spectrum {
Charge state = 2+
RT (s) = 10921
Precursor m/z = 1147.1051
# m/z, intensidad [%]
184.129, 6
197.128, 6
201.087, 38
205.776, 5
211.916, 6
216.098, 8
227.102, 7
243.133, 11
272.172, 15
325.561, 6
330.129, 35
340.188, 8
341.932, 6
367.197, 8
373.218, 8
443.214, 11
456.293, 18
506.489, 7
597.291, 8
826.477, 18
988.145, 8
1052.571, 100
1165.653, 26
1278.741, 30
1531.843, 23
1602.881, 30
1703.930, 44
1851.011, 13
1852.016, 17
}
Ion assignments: y2 +PR at 272.172, y4 +LA at 456.293, y7 +LQE at 826.477, y9 +PE at 1052.571, y10 +L at 1165.653, y11 +L at 1278.741, y14 +D(-h2o)GV at 1531.843, y15 +A at 1602.881, y16 +T at 1703.930, y17 +F at 1851.011, b2 +AE at 201.087, b3 +E at 330.129, b4 +L at 443.214, int PE at 227.102, int EL at 243.133, int LPE at 340.188, int D(-h2o)GVL at 367.197, int PELQE at 597.291, y17 isotope at 1852.016
Best candidate: AEELFTAD(-h2o)GVLLPELQELAPR [0.85]
Elemental formula: C104H165N25O33
Precursor error: -2.0 ppm
Matched intensity: 87%
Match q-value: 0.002
From protein: Probable phosphoketolase (CT1524, Q8KCA0)
Protein's organism: Chlorobaculum tepidum
Order not fixed by the main ion series: A1-E2, D8-V10, P13-E14, L15-E17, L18-A19, P20-R21

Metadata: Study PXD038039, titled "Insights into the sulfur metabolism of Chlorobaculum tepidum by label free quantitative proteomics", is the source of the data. Biological source: Chlorobaculum tepidum TLS. The sample: material: whole cell lysate; time: 20 hours post incubation. The proteins were cleaved with trypsin. The spectra were recorded with HCD fragmentation.